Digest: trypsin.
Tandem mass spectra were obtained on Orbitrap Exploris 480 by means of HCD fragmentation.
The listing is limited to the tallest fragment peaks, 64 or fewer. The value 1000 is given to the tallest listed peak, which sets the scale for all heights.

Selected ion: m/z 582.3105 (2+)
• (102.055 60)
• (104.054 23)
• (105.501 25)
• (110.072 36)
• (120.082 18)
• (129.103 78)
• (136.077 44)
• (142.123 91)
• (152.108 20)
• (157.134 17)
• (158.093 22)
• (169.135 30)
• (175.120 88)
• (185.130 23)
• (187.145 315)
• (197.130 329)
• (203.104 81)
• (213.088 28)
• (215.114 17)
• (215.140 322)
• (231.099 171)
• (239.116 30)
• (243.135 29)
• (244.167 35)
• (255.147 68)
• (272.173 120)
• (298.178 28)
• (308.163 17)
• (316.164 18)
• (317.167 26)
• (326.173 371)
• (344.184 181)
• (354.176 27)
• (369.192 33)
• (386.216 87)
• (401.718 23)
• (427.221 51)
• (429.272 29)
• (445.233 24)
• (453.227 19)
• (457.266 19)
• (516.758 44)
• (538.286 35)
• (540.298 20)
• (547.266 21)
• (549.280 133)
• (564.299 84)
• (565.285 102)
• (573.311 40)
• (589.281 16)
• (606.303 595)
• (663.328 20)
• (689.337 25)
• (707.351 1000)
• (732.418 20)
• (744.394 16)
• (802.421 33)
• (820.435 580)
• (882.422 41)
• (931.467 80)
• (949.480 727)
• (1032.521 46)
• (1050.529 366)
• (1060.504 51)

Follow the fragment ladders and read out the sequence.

For precursor m/z 582.3105 and charge 2+: neutral mass 1162.606 Da.

For the y series, read from the C-terminus and start from water plus a proton (19.018):
y1 175.120: +156.102 = R
y2 272.173: +97.053 = P
y3 386.216: +114.043 = N
y4 549.280: +163.064 = Y
y5 606.303: +57.023 = G
y6 707.351: +101.048 = T
y7 820.435: +113.084 = L/I
y8 949.480: +129.045 = E
y9 1050.529: +101.049 = T
The last y ion falls 113.08 short of MH+, which corresponds to L/I

From a start of one proton (1.007), the b ions read from the N-terminal end:
b2 215.140: +214.133 = a gap consistent with L/I + T
b3 344.184: +129.044 = E
b4 457.266: +113.082 = L/I

The matching sequence is ITELTGYNPR, which has a calculated mass of 1162.598 Da. The steps do not tell L from I, so the letters chosen there are not shown by the ladders.

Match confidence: very strong, 99%
Peak assignments: {"y1+": 175.12, "y2+": 272.17, "y3+": 386.22, "y4+": 549.28, "y5+": 606.30, "y6+": 707.35, "y6++": 354.18, "y7+": 820.44, "y8+": 949.48, "y9+": 1050.53, "b2+": 215.14, "b3+": 344.18, "b4+": 457.27, "y1-NH3+": 158.09, "y2-NH3+": 255.15, "y3-NH3+": 369.19, "y5-NH3+": 589.28, "y6-H2O+": 689.34, "y7-H2O+": 802.42, "y7-H2O++": 401.72, "y8-H2O+": 931.47, "y9-H2O+": 1032.52, "y9-H2O++": 516.76, "b2-H2O+": 197.13, "b3-H2O+": 326.17, "a2+": 187.15, "a4+": 429.27, "int. TE-CO": 203.10, "int. TE-H2O": 213.09, "int. TE": 231.10, "int. EL": 243.14, "int. TELT": 445.23, "E immonium": 102.06, "Y immonium": 136.08}